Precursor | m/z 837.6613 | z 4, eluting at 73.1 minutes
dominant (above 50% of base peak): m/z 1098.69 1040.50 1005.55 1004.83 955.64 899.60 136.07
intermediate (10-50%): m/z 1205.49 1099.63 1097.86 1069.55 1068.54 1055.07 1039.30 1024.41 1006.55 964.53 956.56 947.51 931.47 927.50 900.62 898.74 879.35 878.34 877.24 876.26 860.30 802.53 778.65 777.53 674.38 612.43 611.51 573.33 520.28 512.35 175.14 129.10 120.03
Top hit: RM[Oxidation]PC[Carbamidomethyl]AEDYLSVVLN[Deamidated]QLC[Carbamidomethyl]VLHEKTPVSDR at M+1, 0.65; else RM[Oxidation]PC[Carbamidomethyl]AEDYLSVVLNQ[Deamidated]LC[Carbamidomethyl]VLHEKTPVSDR at M+1, 0.20
Source protein: Albumin (ALB, P02768)
Location: 469-496
Species: Homo sapiens
Measured neutral mass: 3346.616 Da (M+1 peak)
Ions assigned, assuming the first: 129.10 = a1, 136.07 = Y immonium, 175.14 = y1, 520.28 = b8²⁺, 573.33 = y5, 674.38 = y6, 777.53 = y13²⁺, 802.53 = y7, 876.26 = b7, 898.74 = y15²⁺, 931.47 = y8, 955.64 = y16²⁺, 1004.83 = y17²⁺, 1039.30 = b8, 1068.54 = y9, 1097.86 = y19²⁺

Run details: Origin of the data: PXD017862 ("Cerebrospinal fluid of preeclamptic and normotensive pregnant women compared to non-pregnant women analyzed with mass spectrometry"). Sample source (organism): Homo sapiens. Protease for the digest: trypsin. For these measurements the instrument was Orbitrap Fusion Lumos and fragmentation was done by HCD. Fragment m/z values are accurate only to about 0.5.